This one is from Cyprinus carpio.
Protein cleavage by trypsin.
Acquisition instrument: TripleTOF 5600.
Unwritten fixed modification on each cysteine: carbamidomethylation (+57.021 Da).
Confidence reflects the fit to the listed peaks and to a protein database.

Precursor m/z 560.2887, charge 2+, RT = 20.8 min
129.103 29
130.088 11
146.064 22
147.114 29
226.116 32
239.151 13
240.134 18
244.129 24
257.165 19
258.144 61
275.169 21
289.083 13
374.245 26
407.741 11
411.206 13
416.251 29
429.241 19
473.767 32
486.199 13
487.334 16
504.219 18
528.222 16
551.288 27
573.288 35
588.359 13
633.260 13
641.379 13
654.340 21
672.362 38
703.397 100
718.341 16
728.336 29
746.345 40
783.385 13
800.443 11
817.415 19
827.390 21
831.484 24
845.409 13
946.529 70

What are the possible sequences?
{"[+42.0106]-MDKSELVQK": "99%"}

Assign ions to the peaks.
129.103 y1-H2O
130.088 y1-NH3
146.064 a1
147.114 y1
244.129 internal-DK
257.165 y2-H2O
258.144 y2-NH3
275.169 y2
289.083 b2
374.245 y3
407.741 y7-NH3^2
416.251 y7^2
473.767 y8^2
486.199 b4-H2O
487.334 y4
504.219 b4
551.288 parent-H2O^2
633.260 b5
703.397 y6
728.336 b6-H2O
746.345 b6
817.415 a7
827.390 b7-H2O
831.484 y7
845.409 b7
946.529 y8

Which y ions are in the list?
y1, y2, y3, y4, y6, y7 and y8.

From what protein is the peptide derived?
Tyrosine 3-monooxygenase/tryptophan 5-monooxygenase activation protein, beta polypeptide like (A0A8C1NZE4), residues 1 to 9 (other genes whose proteins hold it: 2).